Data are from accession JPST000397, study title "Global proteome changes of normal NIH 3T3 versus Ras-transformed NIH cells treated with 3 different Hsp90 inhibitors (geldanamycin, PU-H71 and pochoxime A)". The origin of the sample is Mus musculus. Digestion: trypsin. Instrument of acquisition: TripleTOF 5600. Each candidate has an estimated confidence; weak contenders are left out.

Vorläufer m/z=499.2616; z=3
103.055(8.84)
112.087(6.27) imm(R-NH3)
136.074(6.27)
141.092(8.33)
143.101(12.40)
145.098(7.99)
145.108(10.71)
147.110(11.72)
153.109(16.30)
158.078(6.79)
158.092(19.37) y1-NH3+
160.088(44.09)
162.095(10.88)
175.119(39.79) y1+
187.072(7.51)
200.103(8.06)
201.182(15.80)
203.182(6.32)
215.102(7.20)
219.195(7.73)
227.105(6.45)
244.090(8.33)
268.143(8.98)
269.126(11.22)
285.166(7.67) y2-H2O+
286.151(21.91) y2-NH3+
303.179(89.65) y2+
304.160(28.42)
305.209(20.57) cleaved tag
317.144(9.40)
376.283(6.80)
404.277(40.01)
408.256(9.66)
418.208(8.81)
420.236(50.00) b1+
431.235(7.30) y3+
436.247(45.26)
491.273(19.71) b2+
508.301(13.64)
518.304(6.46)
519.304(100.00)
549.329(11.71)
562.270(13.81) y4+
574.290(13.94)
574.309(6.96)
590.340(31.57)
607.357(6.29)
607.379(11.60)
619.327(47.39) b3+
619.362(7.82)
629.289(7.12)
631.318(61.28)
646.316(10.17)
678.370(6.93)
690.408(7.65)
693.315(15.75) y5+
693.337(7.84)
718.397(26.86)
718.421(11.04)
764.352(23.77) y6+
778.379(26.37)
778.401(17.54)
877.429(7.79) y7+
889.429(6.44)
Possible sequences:
#1 [iTRAQ8plex]-DAQIAMMQQR 99%
Theoretical neutral mass: 1494.7590 Da | Precursor mass error: +2.7 ppm | Matched intensity: 33% | Bonds covered: 9 of 9 | Protein match: Nuclear mitotic apparatus protein 1 (Numa1, E9Q7G0) | Location: 246-255 | Protein's organism: Mus musculus | Measured neutral mass: 1494.763 Da
Probable second peptide in the scan: [iTRAQ8plex]-VDAQFGGVDQR [z=3] - b2+ at 519.304, y5+ at 574.290, b3+ at 590.340, b4+ at 718.397, y7+ at 778.379